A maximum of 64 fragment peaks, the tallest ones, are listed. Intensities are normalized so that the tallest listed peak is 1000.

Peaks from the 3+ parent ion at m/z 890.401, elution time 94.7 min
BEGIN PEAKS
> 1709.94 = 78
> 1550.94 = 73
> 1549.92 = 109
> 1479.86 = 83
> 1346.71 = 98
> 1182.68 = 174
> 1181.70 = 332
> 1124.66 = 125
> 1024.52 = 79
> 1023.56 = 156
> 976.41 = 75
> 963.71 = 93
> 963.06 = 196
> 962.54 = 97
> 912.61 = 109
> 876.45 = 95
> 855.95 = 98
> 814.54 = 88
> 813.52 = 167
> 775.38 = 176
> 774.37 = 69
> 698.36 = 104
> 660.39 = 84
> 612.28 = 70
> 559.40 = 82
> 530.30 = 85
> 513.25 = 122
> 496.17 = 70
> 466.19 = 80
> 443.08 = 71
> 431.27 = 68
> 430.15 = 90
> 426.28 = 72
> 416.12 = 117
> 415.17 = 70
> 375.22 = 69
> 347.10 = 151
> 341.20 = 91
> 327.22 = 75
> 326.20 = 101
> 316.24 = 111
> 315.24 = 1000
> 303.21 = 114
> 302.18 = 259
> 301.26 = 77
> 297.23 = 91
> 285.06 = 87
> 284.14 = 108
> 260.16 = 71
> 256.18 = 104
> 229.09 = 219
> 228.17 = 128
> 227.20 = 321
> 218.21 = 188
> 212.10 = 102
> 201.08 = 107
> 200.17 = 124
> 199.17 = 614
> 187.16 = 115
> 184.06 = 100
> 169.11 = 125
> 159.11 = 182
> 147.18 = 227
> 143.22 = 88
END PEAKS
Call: (cam)-LLNNWDVC(cam)ADMVGTFTDTEDPAK
How sure: possible, 40%
Other possibilities: LLNNWD(cam)VC(cam)ADMVGTFTDTEDPAK (unlikely, 10%)
The doubt is over which residue is modified.
Fragment assignments (top candidate): y1 at 147.18, y2 at 218.21, y3 at 315.24, y4 at 430.15, y5 at 559.40, y6 at 660.39, y7 at 775.38, y8 at 876.45, y9 at 1023.56, y10 at 1124.66, y11 at 1181.70, b2 at 284.14, b5 at 698.36, b6 at 813.52, b7 at 912.61, y3-H2O at 297.23, a1 at 143.22, a2 at 256.18, immonium W at 159.11, b6 13C at 814.54, y9 13C at 1024.52, y11 13C at 1182.68

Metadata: Enzymatic digestion was performed using trypsin. The method of fragmentation was HCD. Fragments were measured at unit resolution, so match them within 0.5 m/z.